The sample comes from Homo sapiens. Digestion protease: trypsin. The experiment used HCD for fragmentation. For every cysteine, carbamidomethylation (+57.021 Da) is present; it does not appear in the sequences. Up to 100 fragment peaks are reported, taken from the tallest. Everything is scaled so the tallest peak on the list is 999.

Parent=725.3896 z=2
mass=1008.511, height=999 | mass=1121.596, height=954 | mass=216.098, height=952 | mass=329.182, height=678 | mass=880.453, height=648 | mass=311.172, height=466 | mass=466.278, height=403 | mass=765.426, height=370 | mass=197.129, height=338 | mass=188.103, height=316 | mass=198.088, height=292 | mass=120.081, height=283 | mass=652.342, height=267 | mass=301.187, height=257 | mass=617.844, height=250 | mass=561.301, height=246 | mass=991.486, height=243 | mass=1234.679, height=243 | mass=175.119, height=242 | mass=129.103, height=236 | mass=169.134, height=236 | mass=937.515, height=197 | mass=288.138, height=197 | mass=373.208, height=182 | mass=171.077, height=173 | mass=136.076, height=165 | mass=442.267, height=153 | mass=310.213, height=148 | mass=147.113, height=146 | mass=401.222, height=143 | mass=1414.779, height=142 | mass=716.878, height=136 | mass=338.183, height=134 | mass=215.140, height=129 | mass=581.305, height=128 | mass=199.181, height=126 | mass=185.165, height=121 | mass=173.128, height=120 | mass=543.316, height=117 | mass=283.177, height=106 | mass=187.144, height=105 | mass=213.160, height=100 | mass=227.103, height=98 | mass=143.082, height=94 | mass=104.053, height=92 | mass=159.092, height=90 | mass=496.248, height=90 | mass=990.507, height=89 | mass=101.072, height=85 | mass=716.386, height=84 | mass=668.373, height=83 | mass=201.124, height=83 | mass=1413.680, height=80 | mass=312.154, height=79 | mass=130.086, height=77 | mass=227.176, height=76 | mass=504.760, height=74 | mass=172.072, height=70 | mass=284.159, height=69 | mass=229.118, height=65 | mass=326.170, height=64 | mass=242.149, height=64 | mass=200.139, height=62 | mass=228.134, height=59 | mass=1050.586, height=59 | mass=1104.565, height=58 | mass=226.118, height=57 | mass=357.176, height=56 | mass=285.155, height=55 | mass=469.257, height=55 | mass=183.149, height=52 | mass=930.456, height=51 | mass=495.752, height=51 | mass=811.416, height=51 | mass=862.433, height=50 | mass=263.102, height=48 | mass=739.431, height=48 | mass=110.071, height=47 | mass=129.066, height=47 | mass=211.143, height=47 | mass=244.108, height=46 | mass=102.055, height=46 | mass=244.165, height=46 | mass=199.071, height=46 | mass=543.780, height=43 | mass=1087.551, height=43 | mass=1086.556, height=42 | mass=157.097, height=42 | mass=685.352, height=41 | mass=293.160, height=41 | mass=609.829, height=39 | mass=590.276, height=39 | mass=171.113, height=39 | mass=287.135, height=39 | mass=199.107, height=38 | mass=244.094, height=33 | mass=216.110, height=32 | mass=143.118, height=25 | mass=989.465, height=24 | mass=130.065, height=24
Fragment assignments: 101.072 -> immonium Q; 136.076 -> immonium Y; 175.119 -> y1; 187.144 -> int TL-CO; 188.103 -> a2; 197.129 -> int TL-H2O; 198.088 -> b2-H2O; 199.071 -> b2-NH3; 199.181 -> int LL-CO; 201.124 -> int DL-CO; 215.140 -> int TL; 216.098 -> b2; 227.176 -> int LL; 229.118 -> int DL; 242.149 -> int LQ; 244.094 -> int QD; 301.187 -> a3; 311.172 -> b3-H2O; 312.154 -> b3-NH3; 329.182 -> b3; 338.183 -> y2; 357.176 -> int LQD; 442.267 -> b4; 466.278 -> y3; 495.752 -> y8-H2O++; 496.248 -> y8-NH3++; 504.760 -> y8++; 561.301 -> y9++; 581.305 -> y4; 617.844 -> y10++; 652.342 -> y5; 668.373 -> y11++; 685.352 -> b6; 716.386 -> precursor-H2O++; 716.878 -> precursor-NH3++; 765.426 -> y6; 880.453 -> y7; 990.507 -> y8-H2O; 991.486 -> y8-NH3; 1008.511 -> y8; 1104.565 -> y9-NH3; 1121.596 -> y9; 1234.679 -> y10
Sequences that fit:
  NTLLQDLADKYR, probability 99%
Monoisotopic mass: 1448.7623 Da; Precursor error: +1.6 ppm; Explained intensity: 68%; Backbone bonds with an ion: 11 of 11; From protein: E3 ubiquitin-protein ligase RNF135 (RNF135, Q8IUD6); Measured neutral mass: 1448.765 Da; Order taken from the database: none